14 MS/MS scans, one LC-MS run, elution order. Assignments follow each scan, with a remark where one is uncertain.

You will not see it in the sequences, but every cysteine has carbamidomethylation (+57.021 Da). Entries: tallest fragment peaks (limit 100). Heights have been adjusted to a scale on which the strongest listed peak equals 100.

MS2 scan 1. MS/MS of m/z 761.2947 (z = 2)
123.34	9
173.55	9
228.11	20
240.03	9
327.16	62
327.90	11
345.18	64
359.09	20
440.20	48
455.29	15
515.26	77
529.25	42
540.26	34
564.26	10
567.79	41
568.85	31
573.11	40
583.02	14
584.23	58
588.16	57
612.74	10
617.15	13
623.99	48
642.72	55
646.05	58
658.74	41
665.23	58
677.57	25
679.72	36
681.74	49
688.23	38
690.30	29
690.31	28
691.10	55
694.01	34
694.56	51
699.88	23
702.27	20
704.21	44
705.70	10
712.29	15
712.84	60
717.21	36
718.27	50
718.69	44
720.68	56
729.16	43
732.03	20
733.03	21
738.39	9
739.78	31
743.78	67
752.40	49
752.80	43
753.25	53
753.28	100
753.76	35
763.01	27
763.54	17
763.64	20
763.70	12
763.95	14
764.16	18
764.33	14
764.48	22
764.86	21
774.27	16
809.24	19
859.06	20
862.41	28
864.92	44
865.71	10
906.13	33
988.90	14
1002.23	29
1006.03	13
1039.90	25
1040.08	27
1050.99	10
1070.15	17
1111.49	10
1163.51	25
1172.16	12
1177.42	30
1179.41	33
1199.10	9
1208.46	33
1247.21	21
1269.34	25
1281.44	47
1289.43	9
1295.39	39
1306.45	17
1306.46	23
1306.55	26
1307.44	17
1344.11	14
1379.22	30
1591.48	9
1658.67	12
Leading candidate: SKEEY(+79.97)DQEEER, 85%; alternatively another sequence or form, 15%
Source protein: Cilia- and flagella-associated protein 36 (CFAP36, Q96G28) | Organism: Homo sapiens | Stretches of unproven order: S1-K2, E4-D6, Q7-R11
Identified fragments: 345.18: b(3), 665.23: b(10)-H2O++, 690.31: y(5), 1177.42: y(8), 1289.43: y(9)-NH3, 1306.45: y(9), 1307.44: y(9) 13C

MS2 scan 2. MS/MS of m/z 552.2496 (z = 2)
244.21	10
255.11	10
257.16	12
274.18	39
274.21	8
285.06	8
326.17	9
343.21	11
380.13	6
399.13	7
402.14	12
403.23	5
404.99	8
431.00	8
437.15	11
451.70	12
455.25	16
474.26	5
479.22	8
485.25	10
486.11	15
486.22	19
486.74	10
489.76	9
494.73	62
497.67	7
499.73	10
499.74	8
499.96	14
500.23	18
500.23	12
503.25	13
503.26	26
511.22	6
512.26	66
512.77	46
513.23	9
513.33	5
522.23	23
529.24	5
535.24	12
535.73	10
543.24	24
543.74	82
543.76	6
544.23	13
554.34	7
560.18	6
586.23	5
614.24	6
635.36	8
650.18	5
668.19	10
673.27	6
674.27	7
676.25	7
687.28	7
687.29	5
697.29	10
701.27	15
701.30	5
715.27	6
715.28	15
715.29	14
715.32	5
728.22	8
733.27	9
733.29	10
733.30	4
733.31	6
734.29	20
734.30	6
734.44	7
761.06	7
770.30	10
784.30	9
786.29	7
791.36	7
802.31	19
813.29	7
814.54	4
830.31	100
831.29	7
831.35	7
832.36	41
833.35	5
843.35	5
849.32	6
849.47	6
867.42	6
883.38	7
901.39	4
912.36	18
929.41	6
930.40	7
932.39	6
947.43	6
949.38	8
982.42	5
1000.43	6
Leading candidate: DRVY(+79.97)SEVR, 99%
Source protein: Actin-related protein 6 (ACTR6, Q9GZN1) | Organism: Homo sapiens | Stretches of unproven order: V7-R8
Identified fragments: 255.11: b(2)-NH3, 257.16: y(2)-NH3, 274.18: y(2), 343.21: a(3), 403.23: y(3), 486.22: y(7)-NH3++, 494.73: y(7)++, 503.26: prec-H3PO4++, 543.24: prec-H2O++, 543.74: prec-NH3++, 614.24: b(4), 673.27: a(5), 701.27: b(5), 715.28: y(5)-H2O, 733.29: y(5), 802.31: a(6), 813.29: b(6)-NH3, 830.31: b(6), 832.36: y(6), 912.36: b(7)-NH3

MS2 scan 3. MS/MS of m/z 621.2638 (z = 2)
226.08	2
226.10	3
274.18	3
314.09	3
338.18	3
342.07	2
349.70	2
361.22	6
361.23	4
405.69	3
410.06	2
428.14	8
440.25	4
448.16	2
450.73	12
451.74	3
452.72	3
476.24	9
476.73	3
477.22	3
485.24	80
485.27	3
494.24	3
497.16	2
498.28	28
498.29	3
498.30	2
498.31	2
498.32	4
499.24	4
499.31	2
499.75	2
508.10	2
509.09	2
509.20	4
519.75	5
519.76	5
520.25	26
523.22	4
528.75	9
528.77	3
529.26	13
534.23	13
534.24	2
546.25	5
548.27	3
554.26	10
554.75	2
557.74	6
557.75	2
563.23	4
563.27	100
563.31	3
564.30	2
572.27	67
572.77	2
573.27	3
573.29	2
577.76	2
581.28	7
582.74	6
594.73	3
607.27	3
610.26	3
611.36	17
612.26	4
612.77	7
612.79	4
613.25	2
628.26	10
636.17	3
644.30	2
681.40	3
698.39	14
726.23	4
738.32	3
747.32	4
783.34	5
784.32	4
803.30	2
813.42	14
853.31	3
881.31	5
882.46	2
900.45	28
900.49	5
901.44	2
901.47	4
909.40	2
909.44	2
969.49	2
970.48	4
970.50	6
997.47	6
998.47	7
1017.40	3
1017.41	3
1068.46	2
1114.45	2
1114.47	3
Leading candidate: SSS(+79.97)SDSIHSVR, 98%
Source protein: Protein phosphatase Slingshot homolog 1 (SSH1, Q8WYL5) | Organism: Homo sapiens | Stretches of unproven order: V10-R11
Identified fragments: 274.18: y(2), 342.07: b(3), 349.70: y(6)++, 361.22: y(3), 450.73: y(8)++, 485.24: y(9)-H3PO4++, 498.28: y(4), 528.75: y(10)-H3PO4++, 534.23: y(9)++, 572.27: prec-H3PO4++, 611.36: y(5), 612.26: prec-H2O++, 698.39: y(6), 726.23: b(7)-H2O, 783.34: b(8)-H3PO4, 813.42: y(7), 853.31: a(8), 881.31: b(8), 882.46: y(8)-H2O, 900.45: y(8), 969.49: y(9)-H3PO4

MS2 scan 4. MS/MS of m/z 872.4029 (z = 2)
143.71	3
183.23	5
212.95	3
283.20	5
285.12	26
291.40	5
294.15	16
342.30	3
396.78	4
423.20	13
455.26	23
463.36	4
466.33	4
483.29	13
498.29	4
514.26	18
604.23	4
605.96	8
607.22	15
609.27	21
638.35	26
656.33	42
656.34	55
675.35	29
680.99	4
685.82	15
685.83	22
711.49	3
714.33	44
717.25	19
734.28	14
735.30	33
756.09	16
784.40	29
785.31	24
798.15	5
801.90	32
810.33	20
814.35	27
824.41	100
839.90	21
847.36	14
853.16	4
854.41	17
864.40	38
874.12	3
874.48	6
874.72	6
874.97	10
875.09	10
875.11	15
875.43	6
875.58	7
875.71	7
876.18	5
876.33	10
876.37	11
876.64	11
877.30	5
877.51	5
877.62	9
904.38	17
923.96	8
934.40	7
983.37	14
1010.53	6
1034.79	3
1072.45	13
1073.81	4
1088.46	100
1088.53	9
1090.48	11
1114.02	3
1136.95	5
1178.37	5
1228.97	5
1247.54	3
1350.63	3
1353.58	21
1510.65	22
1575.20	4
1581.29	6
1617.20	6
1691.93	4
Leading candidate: AASSGPGKPSGLQY(+79.97)ESK, 90%
Source protein: BRD4-interacting chromatin-remodeling complex-associated protein (BICRA, Q9NZM4) | Organism: Homo sapiens | Stretches of unproven order: A1-S4, P6-K8, P9-S10, Q13-E15, S16-K17
Identified fragments: 656.33: b(8), 685.82: y(12)++, 714.33: y(13)++, 717.25: y(5)-NH3, 734.28: y(5), 847.36: y(6), 904.38: y(7), 1010.53: b(12), 1088.46: y(9), 1353.58: y(12)-NH3, 1510.65: b(15)

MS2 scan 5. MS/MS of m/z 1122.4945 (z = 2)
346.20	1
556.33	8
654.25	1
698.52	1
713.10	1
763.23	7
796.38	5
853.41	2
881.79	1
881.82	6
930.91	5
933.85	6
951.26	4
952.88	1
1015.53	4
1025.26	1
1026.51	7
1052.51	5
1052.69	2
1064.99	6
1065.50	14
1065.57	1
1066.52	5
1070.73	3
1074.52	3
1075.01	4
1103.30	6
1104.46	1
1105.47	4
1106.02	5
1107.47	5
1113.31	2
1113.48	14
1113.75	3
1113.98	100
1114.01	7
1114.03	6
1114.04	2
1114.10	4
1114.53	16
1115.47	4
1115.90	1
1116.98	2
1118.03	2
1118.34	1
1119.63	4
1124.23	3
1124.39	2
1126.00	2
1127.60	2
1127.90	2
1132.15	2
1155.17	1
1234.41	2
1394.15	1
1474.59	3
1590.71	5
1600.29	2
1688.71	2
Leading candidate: QGS(+79.97)ITSPQANEQSVT(+79.97)PQRR, 20%; alternatively QGSITS(+79.97)PQANEQSVT(+79.97)PQRR, 15%; alternatively QGS(+79.97)ITSPQANEQS(+79.97)VTPQRR, 5%; alternatively QGSITS(+79.97)PQANEQS(+79.97)VTPQRR, 5%; alternatively another sequence or form, 55%
Identified fragments, taking the likeliest candidate: 556.33: y(4), 654.25: b(6), 1113.48: prec-H2O++, 1113.98: prec-NH3++, 1590.71: y(13)

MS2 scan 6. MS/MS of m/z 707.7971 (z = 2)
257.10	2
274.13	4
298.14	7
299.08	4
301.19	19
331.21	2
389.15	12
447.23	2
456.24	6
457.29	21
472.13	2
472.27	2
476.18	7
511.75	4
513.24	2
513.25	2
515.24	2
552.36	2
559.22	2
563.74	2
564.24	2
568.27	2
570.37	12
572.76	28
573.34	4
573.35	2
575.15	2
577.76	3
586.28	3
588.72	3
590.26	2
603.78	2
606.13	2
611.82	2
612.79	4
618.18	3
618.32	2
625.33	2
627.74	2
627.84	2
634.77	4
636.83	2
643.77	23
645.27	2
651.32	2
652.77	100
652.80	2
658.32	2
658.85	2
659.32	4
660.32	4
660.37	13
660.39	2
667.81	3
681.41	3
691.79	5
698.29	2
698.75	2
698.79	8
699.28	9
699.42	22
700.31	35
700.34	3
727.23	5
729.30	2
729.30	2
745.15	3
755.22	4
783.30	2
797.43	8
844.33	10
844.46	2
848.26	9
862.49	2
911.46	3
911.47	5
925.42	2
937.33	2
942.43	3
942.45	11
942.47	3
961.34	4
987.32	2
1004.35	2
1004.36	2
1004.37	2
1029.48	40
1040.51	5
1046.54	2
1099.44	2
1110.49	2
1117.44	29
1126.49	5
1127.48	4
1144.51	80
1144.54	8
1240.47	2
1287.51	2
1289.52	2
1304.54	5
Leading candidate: Y(+79.97)MENHSIEGVR, 90%
Source protein: Pre-mRNA-processing factor 39 (PRPF39, Q86UA1) | Organism: Homo sapiens | Stretches of unproven order: I7-E8, G9-V10
Identified fragments: 331.21: y(3), 447.23: y(8)-H2O++, 456.24: y(8)++, 511.75: y(9)-H2O++, 573.34: y(5), 577.76: y(10)-NH3++, 586.28: y(10)++, 660.37: y(6), 698.79: prec-H2O++, 699.28: prec-NH3++, 755.22: b(5), 797.43: y(7), 911.47: y(8), 937.33: b(7)-H2O, 1040.51: y(9), 1240.47: b(10)

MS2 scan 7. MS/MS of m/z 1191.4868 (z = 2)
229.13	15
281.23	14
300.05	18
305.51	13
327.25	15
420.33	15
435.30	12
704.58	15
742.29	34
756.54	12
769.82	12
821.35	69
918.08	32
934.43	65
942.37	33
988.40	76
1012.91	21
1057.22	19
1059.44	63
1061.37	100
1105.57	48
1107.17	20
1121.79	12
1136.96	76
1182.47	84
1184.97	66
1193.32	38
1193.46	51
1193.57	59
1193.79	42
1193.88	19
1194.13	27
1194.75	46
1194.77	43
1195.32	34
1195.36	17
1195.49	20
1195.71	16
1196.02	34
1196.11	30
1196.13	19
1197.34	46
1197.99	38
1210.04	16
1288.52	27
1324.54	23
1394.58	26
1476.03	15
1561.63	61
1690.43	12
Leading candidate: DKEEEEEVAGGDCIGSTVY(+79.97)SK, 90%
Source protein: Protein SAAL1 (SAAL1, Q96ER3) | Organism: Homo sapiens | Stretches of unproven order: D1-V8, G10-D12, G15-K21
Identified fragments: 742.29: b(6)-H2O, 821.35: y(7), 934.43: y(8), 988.40: b(8), 1059.44: b(9), 1182.47: prec-H2O++, 1288.52: b(12), 1394.58: y(13), 1561.63: b(14)

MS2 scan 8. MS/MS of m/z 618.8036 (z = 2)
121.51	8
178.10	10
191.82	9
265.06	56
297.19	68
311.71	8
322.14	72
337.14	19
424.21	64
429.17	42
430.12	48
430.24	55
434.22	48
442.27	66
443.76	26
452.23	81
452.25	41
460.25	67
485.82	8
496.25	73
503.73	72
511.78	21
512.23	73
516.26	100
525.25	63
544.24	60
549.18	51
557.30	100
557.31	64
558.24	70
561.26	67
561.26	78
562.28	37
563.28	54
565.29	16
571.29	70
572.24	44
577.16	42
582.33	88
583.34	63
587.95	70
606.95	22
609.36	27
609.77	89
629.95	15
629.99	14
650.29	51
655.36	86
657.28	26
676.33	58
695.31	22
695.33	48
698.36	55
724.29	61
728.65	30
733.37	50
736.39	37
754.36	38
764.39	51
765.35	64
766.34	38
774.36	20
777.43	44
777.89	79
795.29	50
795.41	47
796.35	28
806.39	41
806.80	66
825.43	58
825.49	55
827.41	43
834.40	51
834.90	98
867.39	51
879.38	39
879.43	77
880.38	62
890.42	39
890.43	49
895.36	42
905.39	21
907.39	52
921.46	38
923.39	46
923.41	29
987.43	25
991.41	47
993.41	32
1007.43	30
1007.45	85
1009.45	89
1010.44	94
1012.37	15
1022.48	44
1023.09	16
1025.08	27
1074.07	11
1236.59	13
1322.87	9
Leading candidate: ITVQAS(+79.97)PGLDR, 90%
Source protein: Mitogen-activated protein kinase kinase kinase 11 (MAP3K11, Q16584) | Organism: Homo sapiens | Stretches of unproven order: I1-T2, G8-R11
Identified fragments: 442.27: b(4), 460.25: y(4), 557.31: y(5), 582.33: b(6)-H3PO4, 724.29: y(6), 736.39: b(8)-H3PO4, 825.43: y(8)-H3PO4, 905.39: y(8)-H2O, 923.39: y(8), 1022.48: y(9)

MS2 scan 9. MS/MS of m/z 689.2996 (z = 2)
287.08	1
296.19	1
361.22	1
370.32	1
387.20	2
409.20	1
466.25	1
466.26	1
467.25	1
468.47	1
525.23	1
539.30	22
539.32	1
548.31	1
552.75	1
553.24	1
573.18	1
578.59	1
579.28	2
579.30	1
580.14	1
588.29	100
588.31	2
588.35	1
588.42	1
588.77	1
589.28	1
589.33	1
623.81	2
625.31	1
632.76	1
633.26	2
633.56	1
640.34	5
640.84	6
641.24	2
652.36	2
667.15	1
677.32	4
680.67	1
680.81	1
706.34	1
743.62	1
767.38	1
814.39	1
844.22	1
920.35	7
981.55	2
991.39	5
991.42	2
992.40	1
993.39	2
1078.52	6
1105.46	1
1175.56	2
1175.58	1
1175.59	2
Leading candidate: LCLAY(+79.97)GGSDVSR, 90%
Source protein: Actin-related protein 8 (ACTR8, Q9H981) | Organism: Homo sapiens | Stretches of unproven order: G6-D9, V10-R12
Identified fragments: 361.22: y(3), 387.20: b(3), 552.75: y(10)++, 632.76: y(11)++, 633.26: y(11)++ 13C, 677.32: y(7), 920.35: y(8), 991.39: y(9)

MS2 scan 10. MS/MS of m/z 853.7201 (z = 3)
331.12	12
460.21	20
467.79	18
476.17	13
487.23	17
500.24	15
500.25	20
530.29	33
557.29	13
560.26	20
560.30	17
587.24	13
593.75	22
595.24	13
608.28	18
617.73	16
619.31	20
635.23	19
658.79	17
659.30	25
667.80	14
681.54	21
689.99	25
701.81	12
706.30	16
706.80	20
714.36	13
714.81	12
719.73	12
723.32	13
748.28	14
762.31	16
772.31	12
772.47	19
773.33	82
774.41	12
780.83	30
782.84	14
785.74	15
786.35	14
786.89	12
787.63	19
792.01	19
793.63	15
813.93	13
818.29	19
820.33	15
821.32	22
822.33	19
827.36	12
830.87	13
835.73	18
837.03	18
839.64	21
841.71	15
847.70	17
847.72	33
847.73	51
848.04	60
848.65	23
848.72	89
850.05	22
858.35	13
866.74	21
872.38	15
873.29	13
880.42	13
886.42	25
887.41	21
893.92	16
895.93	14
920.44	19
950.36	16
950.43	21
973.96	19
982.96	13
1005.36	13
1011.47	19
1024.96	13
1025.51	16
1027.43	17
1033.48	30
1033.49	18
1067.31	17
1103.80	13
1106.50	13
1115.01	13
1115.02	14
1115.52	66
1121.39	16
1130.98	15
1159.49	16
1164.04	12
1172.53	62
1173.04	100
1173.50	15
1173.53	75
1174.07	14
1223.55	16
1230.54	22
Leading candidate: NTDYTELHQQNTDLIY(+79.97)QTGPK, 99%
Source protein: Golgin subfamily A member 5 (GOLGA5, Q8TBA6) | Organism: Homo sapiens | Stretches of unproven order: N1-T2, E6-Q10, Q17-K21
Identified fragments: 331.12: b(3), 476.17: b(4)-H2O, 500.25: y(8)++, 530.29: y(5), 595.24: b(5), 608.28: y(10)++, 714.81: b(12)-NH3++, 723.32: b(12)++, 772.31: b(13)-NH3++, 773.33: y(6), 780.83: b(13)++, 820.33: b(7)-NH3, 847.72: prec-H2O+++, 848.04: prec-NH3+++, 886.42: y(7), 893.92: b(15)++, 973.96: y(16)-H2O++, 982.96: y(16)++, 1024.96: y(17)-NH3++, 1033.49: y(17)++, 1106.50: y(18)-NH3++, 1115.02: y(18)++, 1172.53: y(19)++, 1230.54: b(10)

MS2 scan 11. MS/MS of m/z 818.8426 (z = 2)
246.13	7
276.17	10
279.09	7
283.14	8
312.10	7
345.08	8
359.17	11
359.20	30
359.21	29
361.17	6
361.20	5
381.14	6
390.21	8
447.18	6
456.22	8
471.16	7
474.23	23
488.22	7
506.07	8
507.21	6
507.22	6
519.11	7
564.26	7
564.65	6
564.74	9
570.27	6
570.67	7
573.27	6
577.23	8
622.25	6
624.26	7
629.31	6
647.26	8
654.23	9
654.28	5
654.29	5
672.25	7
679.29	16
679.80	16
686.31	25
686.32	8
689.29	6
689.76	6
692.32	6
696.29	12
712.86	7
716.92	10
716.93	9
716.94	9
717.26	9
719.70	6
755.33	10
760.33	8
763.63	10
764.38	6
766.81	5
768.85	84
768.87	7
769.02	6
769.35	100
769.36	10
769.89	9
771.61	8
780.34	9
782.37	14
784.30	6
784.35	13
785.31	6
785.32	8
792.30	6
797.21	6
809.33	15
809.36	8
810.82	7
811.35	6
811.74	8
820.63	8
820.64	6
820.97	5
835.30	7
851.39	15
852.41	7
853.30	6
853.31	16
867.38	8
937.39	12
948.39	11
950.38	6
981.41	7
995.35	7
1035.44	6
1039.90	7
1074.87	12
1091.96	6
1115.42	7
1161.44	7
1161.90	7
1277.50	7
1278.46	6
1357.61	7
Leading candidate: NMIENSYLS(+79.97)DNTR, 70%; alternatively NMIENSY(+79.97)LSDNTR, 15%; alternatively another sequence or form, 15%
Source protein: Rho GTPase-activating protein 5 (ARHGAP5, Q13017) | Organism: Homo sapiens
Identified fragments, taking the likeliest candidate: 276.17: y(2), 359.17: b(3), 390.21: y(3), 488.22: b(4), 654.23: y(5)-H2O, 689.29: b(6), 696.29: y(11)++, 785.32: y(6), 948.39: y(7), 1115.42: b(9)-NH3

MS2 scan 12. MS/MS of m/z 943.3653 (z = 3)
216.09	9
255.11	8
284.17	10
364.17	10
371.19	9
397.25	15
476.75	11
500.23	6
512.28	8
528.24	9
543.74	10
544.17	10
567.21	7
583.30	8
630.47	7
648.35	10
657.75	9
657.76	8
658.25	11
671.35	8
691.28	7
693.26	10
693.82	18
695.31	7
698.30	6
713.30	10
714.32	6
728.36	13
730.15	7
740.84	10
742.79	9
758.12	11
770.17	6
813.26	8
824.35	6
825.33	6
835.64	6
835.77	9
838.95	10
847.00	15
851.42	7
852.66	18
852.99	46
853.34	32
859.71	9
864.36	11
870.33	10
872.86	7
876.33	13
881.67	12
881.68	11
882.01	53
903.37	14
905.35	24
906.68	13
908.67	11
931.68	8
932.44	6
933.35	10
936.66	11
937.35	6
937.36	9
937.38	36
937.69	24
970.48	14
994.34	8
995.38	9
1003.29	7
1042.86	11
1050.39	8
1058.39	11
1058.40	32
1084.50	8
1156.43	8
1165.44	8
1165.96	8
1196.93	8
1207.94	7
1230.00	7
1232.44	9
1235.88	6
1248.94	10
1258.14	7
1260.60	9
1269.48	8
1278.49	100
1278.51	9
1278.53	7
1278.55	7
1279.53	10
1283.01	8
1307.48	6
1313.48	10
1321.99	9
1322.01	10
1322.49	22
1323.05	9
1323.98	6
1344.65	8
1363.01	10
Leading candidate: NASPEDVEY(+79.97)Y(+79.97)NCQQELTDDLHK, 90%
Source protein: Chromodomain-helicase-DNA-binding protein 1 (CHD1, O14646) | Organism: Homo sapiens | Stretches of unproven order: P4-E5, D6-V7, E8-N11, C12-Q14, E15-L16, T17-D18, H21-K22
Identified fragments: 255.11: b(3)-H2O, 284.17: y(2), 397.25: y(3), 476.75: y(8)-H2O++, 512.28: y(4), 693.82: y(11)++, 713.30: b(7), 728.36: y(6), 730.15: internal EY(+79.97)Y(+79.97)N, 824.35: b(8)-H2O, 825.33: b(8)-NH3, 852.66: y(19)+++, 852.99: y(19)+++ 13C, 881.67: y(20)+++, 905.35: y(21)+++, 937.36: prec-H2O+++, 937.69: prec-NH3+++, 970.48: y(8), 1058.39: y(15)++, 1156.43: y(17)-H2O++, 1165.44: y(17)++, 1269.48: y(19)-H2O++, 1278.49: y(19)++, 1313.48: y(20)-NH3++, 1322.01: y(20)++

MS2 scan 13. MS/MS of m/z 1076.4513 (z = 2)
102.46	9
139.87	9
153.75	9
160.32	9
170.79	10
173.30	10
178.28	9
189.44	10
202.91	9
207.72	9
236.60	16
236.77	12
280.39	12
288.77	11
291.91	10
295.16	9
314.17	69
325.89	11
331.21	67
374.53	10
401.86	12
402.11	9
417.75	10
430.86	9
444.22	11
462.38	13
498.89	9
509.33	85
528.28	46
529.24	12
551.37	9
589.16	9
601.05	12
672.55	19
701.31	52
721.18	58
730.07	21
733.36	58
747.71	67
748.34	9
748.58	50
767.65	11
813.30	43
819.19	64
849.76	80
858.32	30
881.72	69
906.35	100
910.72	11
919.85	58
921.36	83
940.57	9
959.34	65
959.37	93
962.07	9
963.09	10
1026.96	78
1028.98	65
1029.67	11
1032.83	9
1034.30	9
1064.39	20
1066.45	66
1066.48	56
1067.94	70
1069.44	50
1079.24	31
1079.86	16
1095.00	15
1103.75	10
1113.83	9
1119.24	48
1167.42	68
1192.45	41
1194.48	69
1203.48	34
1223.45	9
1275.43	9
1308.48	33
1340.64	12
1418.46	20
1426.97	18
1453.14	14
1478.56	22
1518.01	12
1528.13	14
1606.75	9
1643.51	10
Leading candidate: EALNVFGNDY(+79.97)DTEDGTGVR, 90%
Source protein: UDP-glucose 4-epimerase (GALE, Q14376) | Organism: Homo sapiens | Stretches of unproven order: E1-L3, N4-V5, G7-D9, D11-T12, E13-T16, G17-R19
Identified fragments: 314.17: b(3), 331.21: y(3), 733.36: y(7), 813.30: y(14)++, 919.85: y(16)++, 1067.94: prec-NH3++, 1192.45: y(10), 1203.48: b(10), 1478.56: y(13)

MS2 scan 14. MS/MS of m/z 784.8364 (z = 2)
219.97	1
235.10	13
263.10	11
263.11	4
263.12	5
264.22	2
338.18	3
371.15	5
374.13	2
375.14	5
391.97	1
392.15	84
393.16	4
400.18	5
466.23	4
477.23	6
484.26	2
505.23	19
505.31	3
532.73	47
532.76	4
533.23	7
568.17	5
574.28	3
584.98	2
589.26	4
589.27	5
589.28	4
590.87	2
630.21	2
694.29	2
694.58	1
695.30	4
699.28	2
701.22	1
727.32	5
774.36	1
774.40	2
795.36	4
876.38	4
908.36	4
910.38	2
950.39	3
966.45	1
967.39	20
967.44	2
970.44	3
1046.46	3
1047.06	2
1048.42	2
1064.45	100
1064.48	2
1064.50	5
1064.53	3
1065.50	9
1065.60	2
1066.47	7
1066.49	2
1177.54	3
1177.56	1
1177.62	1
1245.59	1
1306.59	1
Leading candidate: DFELPGDTLY(+79.97)YR, 90%; alternatively DFELPGDTLYY(+79.97)R, 5%
Source protein: Zinc finger ZZ-type and EF-hand domain-containing protein 1 (ZZEF1, O43149) | Organism: Homo sapiens | Stretches of unproven order: D7-T8, L9-Y10, Y11-R12
Identified fragments, taking the likeliest candidate: 235.10: a(2), 263.10: b(2), 338.18: y(2), 374.13: b(3)-H2O, 392.15: b(3), 477.23: a(4), 505.23: b(4), 532.73: y(8)++, 589.27: y(9)++, 694.29: y(4), 727.32: y(11)++, 910.38: y(6), 967.39: y(7), 970.44: b(9)-H2O, 1046.46: y(8)-H2O, 1064.45: y(8), 1177.54: y(9), 1306.59: y(10)

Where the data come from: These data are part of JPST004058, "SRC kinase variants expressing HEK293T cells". This sample is of Homo sapiens origin. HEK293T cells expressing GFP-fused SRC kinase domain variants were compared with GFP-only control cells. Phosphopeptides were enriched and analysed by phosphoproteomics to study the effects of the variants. Experimental condition: strain: HEK293T; material: cell lysate; extract: TiO2 phosphopeptide enrichment. The protease used was trypsin.